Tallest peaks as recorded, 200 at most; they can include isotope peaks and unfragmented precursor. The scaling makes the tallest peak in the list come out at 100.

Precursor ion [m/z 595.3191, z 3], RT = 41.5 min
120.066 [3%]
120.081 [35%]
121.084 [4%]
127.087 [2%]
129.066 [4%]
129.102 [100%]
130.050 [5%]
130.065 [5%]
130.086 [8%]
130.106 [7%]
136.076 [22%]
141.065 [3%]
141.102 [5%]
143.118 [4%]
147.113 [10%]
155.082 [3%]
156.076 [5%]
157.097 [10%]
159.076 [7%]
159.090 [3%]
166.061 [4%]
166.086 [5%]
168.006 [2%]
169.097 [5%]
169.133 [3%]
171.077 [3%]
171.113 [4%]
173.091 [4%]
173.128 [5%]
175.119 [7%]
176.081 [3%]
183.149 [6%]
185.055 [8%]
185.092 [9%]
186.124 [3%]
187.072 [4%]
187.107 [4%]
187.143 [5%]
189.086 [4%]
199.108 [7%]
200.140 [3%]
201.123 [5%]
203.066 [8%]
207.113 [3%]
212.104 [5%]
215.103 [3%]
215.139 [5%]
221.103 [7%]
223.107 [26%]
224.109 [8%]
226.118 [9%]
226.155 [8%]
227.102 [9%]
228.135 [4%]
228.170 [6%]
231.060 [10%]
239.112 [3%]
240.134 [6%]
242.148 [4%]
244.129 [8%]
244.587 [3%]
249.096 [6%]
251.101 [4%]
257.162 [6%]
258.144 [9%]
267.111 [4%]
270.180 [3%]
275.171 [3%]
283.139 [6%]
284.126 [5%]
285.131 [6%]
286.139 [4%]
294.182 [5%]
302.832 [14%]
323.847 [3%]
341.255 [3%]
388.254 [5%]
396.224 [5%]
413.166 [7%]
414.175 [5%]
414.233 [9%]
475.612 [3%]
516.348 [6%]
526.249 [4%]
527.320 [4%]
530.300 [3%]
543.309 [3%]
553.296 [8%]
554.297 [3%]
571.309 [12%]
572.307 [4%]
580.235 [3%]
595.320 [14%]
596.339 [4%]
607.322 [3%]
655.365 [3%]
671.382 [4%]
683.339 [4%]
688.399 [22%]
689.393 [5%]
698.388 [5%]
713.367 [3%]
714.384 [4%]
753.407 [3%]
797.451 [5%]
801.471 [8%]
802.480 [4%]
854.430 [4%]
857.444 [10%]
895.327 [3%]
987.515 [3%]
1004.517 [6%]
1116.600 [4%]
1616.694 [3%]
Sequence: DDVKLPEGEIGDKIQK
Match probability: 99%
Next best: n/a
Modifications: none; Elemental formula: C77H130N20O28; Precursor mass error: -0.5 ppm; Cleavages seen: 10 of 15; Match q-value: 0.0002
Explained peaks: 147.113 -> y_1, 275.171 -> y_2, 388.254 -> y_3, 516.348 -> y_4, 688.399 -> y_6, 801.471 -> y_7, 1116.600 -> y_10, 607.322 -> y_11^2, 231.060 -> b_2, 571.309 -> b_5, 854.430 -> b_8, 129.102 -> y_1-18, 130.086 -> y_1-17, 257.162 -> y_2-18, 258.144 -> y_2-17, 671.382 -> y_6-17, 655.365 -> y_12-17^2, 221.103 -> b_4-17^2, 553.296 -> b_5-18, 203.066 -> a_2, 543.309 -> a_5, 595.320 -> precursor^3, 554.297 -> b_5-18 isotope, 802.480 -> y_7 isotope

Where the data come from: Recorded for this sample: material: conidial surface peptides (trypsin shaving); medium: potato dextrose agar. The proteins had been digested by trypsin. MS instrument: Q Exactive HF.